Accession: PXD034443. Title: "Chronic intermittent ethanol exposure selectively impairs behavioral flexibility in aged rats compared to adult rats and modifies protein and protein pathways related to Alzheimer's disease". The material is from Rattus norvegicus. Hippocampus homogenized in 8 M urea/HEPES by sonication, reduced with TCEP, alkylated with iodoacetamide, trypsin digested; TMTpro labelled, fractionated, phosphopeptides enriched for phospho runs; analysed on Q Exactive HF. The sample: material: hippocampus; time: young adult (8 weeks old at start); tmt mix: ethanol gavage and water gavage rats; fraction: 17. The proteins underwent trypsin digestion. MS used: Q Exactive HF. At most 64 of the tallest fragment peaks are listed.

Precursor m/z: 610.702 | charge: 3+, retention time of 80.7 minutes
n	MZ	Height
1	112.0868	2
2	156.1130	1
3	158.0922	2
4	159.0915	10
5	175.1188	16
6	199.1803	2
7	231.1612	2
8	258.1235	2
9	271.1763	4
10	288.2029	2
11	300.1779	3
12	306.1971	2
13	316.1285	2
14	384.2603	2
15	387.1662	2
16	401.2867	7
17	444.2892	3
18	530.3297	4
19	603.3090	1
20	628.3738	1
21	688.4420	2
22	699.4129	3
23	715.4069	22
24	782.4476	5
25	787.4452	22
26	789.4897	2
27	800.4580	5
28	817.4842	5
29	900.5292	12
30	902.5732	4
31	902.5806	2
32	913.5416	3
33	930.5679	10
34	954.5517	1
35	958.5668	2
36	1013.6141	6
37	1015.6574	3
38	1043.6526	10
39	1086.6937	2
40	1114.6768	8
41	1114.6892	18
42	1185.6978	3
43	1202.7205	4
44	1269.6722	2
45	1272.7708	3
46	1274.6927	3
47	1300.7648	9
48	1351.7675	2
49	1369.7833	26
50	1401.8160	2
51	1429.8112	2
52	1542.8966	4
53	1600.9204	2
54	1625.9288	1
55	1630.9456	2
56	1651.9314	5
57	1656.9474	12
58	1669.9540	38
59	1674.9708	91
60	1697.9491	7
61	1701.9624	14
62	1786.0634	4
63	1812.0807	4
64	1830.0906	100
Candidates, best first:
* [+304.2071]-RPSATLIAWELLR, probability 99%
Modifications: a TMTpro tag on the N-terminus
Formula: C78[13C]7H141N21[15N]2O21
Explained intensity: 59%
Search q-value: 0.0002
Source protein: Mitochondrial glutamate carrier 2 (Slc25a18, Q505J6)
Interpreted peaks:
112.0868 → imm(R-NH3)
158.0922 → y1-NH3
159.0915 → imm(W)
175.1188 → y1
231.1612 → b1^2
271.1763 → y2-NH3
288.2029 → y2
384.2603 → y3-NH3
387.1662 → internal-AWE
401.2867 → y3
530.3297 → y4
628.3738 → b3-NH3
699.4129 → b4-NH3
715.4069 → b10^2
787.4452 → y6
789.4897 → a5
800.4580 → b5-NH3
817.4842 → b5
900.5292 → y7
902.5732 → a6
913.5416 → b6-NH3
930.5679 → b6
1013.6141 → y8
1015.6574 → a7
1043.6526 → b7
1086.6937 → a8
1114.6892 → b8
1185.6978 → y10
1272.7708 → a9
1300.7648 → b9
1351.7675 → y12-H2O
1369.7833 → y12
1401.8160 → a10
1429.8112 → b10
1542.8966 → b11
1830.0906 → p